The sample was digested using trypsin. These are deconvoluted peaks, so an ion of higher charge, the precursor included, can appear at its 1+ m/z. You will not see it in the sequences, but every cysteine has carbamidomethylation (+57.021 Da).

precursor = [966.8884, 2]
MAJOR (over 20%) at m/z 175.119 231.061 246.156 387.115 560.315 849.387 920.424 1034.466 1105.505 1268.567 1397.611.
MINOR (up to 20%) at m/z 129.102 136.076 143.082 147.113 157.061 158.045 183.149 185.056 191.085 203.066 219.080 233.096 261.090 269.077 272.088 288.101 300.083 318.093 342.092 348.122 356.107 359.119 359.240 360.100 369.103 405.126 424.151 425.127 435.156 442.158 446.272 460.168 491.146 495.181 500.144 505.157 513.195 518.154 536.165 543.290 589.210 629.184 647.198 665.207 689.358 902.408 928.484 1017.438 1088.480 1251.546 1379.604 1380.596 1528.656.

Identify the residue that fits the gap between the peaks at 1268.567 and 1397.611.
The gap amounts to 129.044; the matching residue is glutamate (E) at residue mass 129.043.

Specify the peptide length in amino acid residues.
17 residues long.

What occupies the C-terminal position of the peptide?
Arginine (R)

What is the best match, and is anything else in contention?
N(+0.98)DSSMEYANACENSIAR
Probability: 99%
Competing matches: n/a

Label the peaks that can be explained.
175.119 y1, 246.156 y2, 359.240 y3, 446.272 y4, 560.315 y5, 689.358 y6, 849.387 y7, 920.424 y8, 1034.466 y9, 1105.505 y10, 1268.567 y11, 1397.611 y12, 1528.656 y13, 231.061 b2, 318.093 b3, 405.126 b4, 536.165 b5, 665.207 b6, 543.290 y5-17, 902.408 y8-18, 1017.438 y9-17, 1088.480 y10-17, 1251.546 y11-17, 1379.604 y12-18, 1380.596 y12-17, 300.083 b3-18, 387.115 b4-18, 518.154 b5-18, 647.198 b6-18, 203.066 a2, 191.085 internal SM-28, 219.080 internal SM, 233.096 internal ME-28, 261.090 internal ME, 348.122 internal SME, 424.151 internal MEY, 435.156 internal SSME, 136.076 Y immonium